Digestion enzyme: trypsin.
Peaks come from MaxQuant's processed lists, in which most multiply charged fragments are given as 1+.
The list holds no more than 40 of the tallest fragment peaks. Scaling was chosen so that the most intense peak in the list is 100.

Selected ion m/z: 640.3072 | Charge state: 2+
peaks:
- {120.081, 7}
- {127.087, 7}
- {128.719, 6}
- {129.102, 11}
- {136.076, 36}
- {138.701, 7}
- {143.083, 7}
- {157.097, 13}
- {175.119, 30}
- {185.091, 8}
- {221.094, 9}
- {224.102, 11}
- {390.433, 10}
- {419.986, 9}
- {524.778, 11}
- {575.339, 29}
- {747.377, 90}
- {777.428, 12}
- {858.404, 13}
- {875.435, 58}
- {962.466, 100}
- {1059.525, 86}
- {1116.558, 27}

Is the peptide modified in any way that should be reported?
No modification to report.

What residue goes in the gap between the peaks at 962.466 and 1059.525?
They sit 97.059 apart, and that matches proline (P) (residue mass 97.053).

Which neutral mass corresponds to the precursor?
Evaluating 2 × (m/z − 1.00728) gives 1278.600 Da.

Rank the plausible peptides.
YGPSQGDTWIR
Probability: 99%

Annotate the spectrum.
ion	m/z
y8	962.466
y6	747.377
y9	1059.525
y7	875.435
immonium Y	136.076
y1	175.119
y4	575.339
y10	1116.558
int PS-CO	157.097
y7-NH3	858.404
b2	221.094
int PS	185.091

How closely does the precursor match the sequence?
With a calculated m/z of 640.3069, the error comes to +0.4 ppm.

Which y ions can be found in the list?
y1, y4, y6, y7, y8, y9 and y10.

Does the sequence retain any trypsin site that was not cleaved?
The peptide contains none.

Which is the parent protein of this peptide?
Late secretory pathway protein AVL9 homolog (LOC113501492, A0A7E5WE76, Trichoplusia ni), residues 440 to 450.